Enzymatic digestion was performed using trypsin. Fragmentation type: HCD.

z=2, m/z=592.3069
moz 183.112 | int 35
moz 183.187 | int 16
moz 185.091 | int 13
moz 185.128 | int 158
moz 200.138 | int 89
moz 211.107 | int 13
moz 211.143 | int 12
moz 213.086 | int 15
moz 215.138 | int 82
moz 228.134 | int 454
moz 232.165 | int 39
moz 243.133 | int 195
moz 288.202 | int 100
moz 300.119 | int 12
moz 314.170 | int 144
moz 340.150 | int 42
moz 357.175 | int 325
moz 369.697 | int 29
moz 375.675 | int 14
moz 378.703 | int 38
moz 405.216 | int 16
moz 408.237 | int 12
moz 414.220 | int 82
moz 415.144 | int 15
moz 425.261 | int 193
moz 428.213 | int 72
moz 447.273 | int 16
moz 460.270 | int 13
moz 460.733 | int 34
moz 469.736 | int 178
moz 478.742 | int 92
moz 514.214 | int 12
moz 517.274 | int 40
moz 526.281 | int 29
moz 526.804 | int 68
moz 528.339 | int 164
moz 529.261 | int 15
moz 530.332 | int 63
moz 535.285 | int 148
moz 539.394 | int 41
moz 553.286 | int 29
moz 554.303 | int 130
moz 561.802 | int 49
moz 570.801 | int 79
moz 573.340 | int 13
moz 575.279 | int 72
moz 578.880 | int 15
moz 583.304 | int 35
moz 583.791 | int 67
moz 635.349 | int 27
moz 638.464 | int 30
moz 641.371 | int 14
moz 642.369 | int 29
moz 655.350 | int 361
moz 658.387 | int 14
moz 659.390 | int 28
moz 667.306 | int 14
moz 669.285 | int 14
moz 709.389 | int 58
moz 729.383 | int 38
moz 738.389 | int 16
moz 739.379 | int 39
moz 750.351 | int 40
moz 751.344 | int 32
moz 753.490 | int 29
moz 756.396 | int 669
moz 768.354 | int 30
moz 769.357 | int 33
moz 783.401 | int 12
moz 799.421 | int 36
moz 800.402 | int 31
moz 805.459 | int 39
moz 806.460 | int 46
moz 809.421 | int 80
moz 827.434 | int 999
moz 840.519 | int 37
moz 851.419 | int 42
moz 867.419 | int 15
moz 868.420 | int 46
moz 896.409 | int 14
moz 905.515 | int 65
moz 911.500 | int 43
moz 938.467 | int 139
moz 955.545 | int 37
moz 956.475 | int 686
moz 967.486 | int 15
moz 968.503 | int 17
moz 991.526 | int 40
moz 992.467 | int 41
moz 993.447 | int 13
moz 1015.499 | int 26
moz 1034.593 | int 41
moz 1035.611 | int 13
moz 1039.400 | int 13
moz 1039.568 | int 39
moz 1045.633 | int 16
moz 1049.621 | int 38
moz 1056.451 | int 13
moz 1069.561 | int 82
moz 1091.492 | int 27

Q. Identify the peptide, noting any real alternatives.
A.
  (+43.01)-ALEATTEHIR	secure

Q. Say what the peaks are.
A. {"827.43": "y_7", "956.48": "y_8", "756.40": "y_6", "228.13": "b_2", "655.35": "y_5", "357.18": "b_3", "243.13": "internal LE", "425.26": "y_3", "469.74": "y_8-H2O++", "535.29": "y_9++", "314.17": "internal LEA", "938.47": "y_8-H2O", "554.30": "y_4", "288.20": "y_2", "478.74": "y_8++", "200.14": "a_2", "414.22": "y_7++", "1069.56": "y_9", "215.14": "internal LE-CO", "809.42": "y_7-H2O", "428.21": "b_4", "583.79": "parent-NH3++", "378.70": "y_6++", "583.30": "parent-H2O++", "526.28": "y_9-H2O++", "369.70": "y_6-H2O++", "738.39": "y_6-H2O", "405.22": "y_7-H2O++", "529.26": "b_5", "896.41": "b_8", "408.24": "y_3-NH3"}

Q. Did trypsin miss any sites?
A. No site was missed.